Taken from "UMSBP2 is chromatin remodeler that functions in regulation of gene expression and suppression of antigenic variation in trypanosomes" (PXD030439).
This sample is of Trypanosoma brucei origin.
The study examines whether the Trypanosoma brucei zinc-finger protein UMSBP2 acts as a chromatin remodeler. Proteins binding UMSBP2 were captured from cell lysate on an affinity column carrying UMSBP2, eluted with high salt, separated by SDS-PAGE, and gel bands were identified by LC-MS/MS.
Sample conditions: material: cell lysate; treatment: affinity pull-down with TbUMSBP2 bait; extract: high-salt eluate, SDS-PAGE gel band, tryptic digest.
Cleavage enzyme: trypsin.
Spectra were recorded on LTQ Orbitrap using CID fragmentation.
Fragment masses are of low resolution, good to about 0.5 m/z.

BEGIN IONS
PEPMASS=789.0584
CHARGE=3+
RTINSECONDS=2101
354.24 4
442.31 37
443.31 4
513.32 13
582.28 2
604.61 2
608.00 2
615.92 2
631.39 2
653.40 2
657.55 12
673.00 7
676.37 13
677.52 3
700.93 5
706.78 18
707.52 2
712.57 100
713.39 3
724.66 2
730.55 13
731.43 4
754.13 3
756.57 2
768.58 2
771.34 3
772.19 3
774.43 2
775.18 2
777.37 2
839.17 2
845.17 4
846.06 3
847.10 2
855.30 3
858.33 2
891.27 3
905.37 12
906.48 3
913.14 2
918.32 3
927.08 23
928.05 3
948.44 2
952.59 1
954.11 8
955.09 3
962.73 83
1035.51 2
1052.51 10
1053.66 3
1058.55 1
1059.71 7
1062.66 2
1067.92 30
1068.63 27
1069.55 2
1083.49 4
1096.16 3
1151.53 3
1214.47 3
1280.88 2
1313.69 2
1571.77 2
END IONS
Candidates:
* MVPQKPMC(pam)VEVFNDYAPLGR: 0.70
Observed mass: 2364.153 Da
Marked peaks:
  712.57 y18+++
  962.73 b16++
  442.31 y4
  1067.92 y18++ or b18++
  927.08 b15++
  706.78 y18-NH3+++ or y18-H2O+++
  676.37 y6
  513.32 y5
  657.55 b11++
  905.37 y8
  1052.51 y9
  443.31 y4 isotope
  1096.16 b19++
  1053.66 y9 isotope
  906.48 y8 isotope
  1151.53 y10
  891.27 y15++
  1214.47 b10
  677.52 y6 isotope
  1313.69 b11